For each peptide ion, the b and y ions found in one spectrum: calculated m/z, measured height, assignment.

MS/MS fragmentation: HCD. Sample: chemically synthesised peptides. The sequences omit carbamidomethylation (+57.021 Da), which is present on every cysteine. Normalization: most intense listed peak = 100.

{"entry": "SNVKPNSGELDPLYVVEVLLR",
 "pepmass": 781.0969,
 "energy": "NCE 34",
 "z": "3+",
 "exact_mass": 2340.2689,
 "peaks": [[175.119, 100, "y1"], [202.082, 28, "b2"], [288.203, 30, "y2"], [629.398, 35, "y5"], [728.466, 78, "y6"], [827.535, 89, "y7"], [913.437, 21, "b9"], [990.598, 98, "y8"], [1141.548, 46, "b11"], [1200.735, 73, "y10"]]}

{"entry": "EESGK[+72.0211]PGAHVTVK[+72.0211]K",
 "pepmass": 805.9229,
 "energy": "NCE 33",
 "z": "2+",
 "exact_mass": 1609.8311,
 "peaks": [[147.113, 5, "y1"], [259.092, 6, "b2"], [346.124, 2, "b3"], [347.229, 18, "y2"], [403.146, 1, "b4"], [427.758, 1, "y7++"], [446.297, 3, "y3"], [456.269, 1, "y8++"], [504.795, 19, "y9++"], [547.345, 14, "y4"], [603.262, 4, "b5"], [604.854, 4, "y10++"], [633.364, 2, "y11++"], [646.413, 6, "y5"], [676.880, 5, "y12++"], [741.402, 1, "y13++"], [783.472, 7, "y6"], [828.373, 1, "b8"], [854.509, 3, "y7"], [911.531, 6, "y8"], [965.432, 3, "b9"], [1008.584, 100, "y9"], [1064.501, 3, "b10"], [1165.548, 2, "b11"], [1208.700, 3, "y10"], [1264.617, 3, "b12"], [1265.721, 3, "y11"], [1352.753, 4, "y12"], [1464.733, 2, "b13"]]}

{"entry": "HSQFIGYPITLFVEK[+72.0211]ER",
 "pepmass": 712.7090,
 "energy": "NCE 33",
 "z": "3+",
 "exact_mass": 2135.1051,
 "peaks": [[175.119, 17, "y1"], [225.098, 4, "b2"], [304.162, 7, "y2"], [307.158, 2, "b5++"], [335.669, 4, "b6++"], [353.157, 4, "b3"], [417.201, 8, "b7++"], [440.232, 3, "y6++"], [465.727, 9, "b8++"], [500.225, 10, "b4"], [504.278, 23, "y3"], [572.793, 3, "b10++"], [613.309, 13, "b5"], [633.320, 44, "y4"], [670.331, 45, "b6"], [732.389, 57, "y5"], [833.394, 100, "b7"], [879.457, 83, "y6"], [930.447, 3, "b8"], [992.541, 32, "y7"], [1043.531, 8, "b9"], [1093.589, 63, "y8"], [1144.579, 6, "b10"], [1206.673, 9, "y9"], [1257.663, 5, "b11"], [1303.726, 11, "y10"], [1404.731, 1, "b12"]]}

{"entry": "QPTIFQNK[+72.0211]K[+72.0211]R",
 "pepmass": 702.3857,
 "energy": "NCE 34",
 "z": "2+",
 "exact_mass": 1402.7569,
 "peaks": [[175.119, 25, "y1"], [226.119, 4, "b2"], [327.166, 2, "b3"], [375.235, 10, "y2"], [409.230, 1, "y5++"], [482.764, 4, "y6++"], [575.351, 10, "y3"], [638.356, 3, "y9++"], [689.394, 35, "y4"], [817.453, 51, "y5"], [964.521, 100, "y6"], [1077.605, 16, "y7"], [1178.653, 51, "y8"], [1229.652, 1, "b9"], [1275.706, 2, "y9"]]}

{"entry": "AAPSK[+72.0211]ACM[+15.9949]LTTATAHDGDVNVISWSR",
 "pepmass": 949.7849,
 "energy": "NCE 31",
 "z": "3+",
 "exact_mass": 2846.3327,
 "peaks": [[143.081, 24, "b2"], [175.119, 100, "y1"], [240.134, 26, "b3"], [262.151, 41, "y2"], [264.145, 9, "b5++"], [327.166, 14, "b4"], [379.679, 8, "b7++"], [431.233, 26, "y7++"], [448.230, 11, "y3"], [527.282, 23, "b5"], [535.262, 86, "y4"], [538.280, 5, "y9++"], [560.262, 7, "b10++"], [598.320, 24, "b6"], [624.304, 7, "y11++"], [646.305, 5, "b12++"], [648.346, 59, "y5"], [692.834, 40, "y12++"], [728.352, 25, "y13++"], [747.415, 14, "y6"], [778.876, 38, "y14++"], [800.877, 6, "b15++"], [814.395, 32, "y15++"], [861.458, 18, "y7"], [864.919, 6, "y16++"], [905.386, 42, "b8"], [915.442, 29, "y17++"], [960.526, 28, "y8"], [971.984, 29, "y18++"], [1045.502, 4, "y19++"], [1075.553, 8, "y9"], [1119.517, 41, "b10"], [1132.575, 30, "y10"], [1161.036, 6, "y21++"], [1220.565, 13, "b11"], [1247.601, 51, "y11"], [1291.602, 9, "b12"], [1304.610, 10, "y23++"], [1337.118, 9, "b25++"], [1384.660, 26, "y12"], [1455.698, 17, "y13"], [1556.745, 12, "y14"], [1627.782, 14, "y15"]]}

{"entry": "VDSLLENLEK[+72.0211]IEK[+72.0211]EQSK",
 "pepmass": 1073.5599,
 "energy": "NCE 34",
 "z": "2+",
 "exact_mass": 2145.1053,
 "peaks": [[147.113, 14, "y1"], [215.103, 47, "b2"], [234.145, 30, "y2"], [302.135, 84, "b3"], [362.203, 39, "y3"], [415.219, 23, "b4"], [491.246, 52, "y4"], [528.303, 13, "b5"], [657.345, 8, "b6"], [691.362, 84, "y5"], [771.388, 7, "b7"], [820.405, 100, "y6"], [884.472, 16, "b8"], [933.489, 89, "y7"], [1000.507, 5, "b16++"], [1133.605, 71, "y8"], [1262.647, 74, "y9"], [1375.731, 30, "y10"], [1489.774, 52, "y11"], [1618.817, 45, "y12"], [1731.901, 15, "y13"]]}

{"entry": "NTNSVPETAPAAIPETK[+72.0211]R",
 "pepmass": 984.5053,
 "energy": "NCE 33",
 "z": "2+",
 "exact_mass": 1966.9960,
 "peaks": [[175.119, 5, "y1"], [216.098, 18, "b2"], [330.141, 2, "b3"], [375.235, 1, "y2"], [417.173, 10, "b4"], [476.283, 3, "y3"], [516.241, 1, "b5"], [527.798, 1, "y9++"], [605.325, 1, "y4"], [702.378, 23, "y5"], [726.888, 1, "y13++"], [815.462, 4, "y6"], [886.499, 3, "y7"], [957.536, 1, "y8"], [1054.589, 33, "y9"], [1125.626, 8, "y10"], [1226.674, 8, "y11"], [1355.717, 3, "y12"], [1452.769, 100, "y13"], [1551.838, 2, "y14"], [1638.870, 2, "y15"], [1752.913, 1, "y16"]]}

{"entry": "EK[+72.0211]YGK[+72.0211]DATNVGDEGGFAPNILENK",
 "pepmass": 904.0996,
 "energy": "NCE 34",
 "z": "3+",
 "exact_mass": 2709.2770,
 "peaks": [[147.113, 8, "y1"], [261.156, 27, "y2"], [330.166, 23, "b2"], [375.687, 2, "b5++"], [390.198, 16, "y3"], [414.235, 14, "y7++"], [433.201, 7, "b6++"], [449.753, 3, "y8++"], [468.719, 3, "b7++"], [493.229, 9, "b3"], [503.282, 38, "y4"], [519.243, 2, "b8++"], [550.251, 2, "b4"], [616.366, 12, "y5"], [625.799, 3, "b10++"], [730.409, 8, "y6"], [750.367, 13, "b5"], [827.462, 100, "y7"], [865.394, 12, "b6"], [898.499, 42, "y8"], [936.431, 9, "b7"], [1037.479, 8, "b8"], [1045.568, 16, "y9"], [1102.589, 15, "y10"], [1151.521, 8, "b9"], [1159.611, 28, "y11"], [1250.590, 9, "b10"], [1288.653, 7, "y12"], [1307.611, 2, "b11"], [1403.680, 3, "y13"], [1460.702, 17, "y14"]]}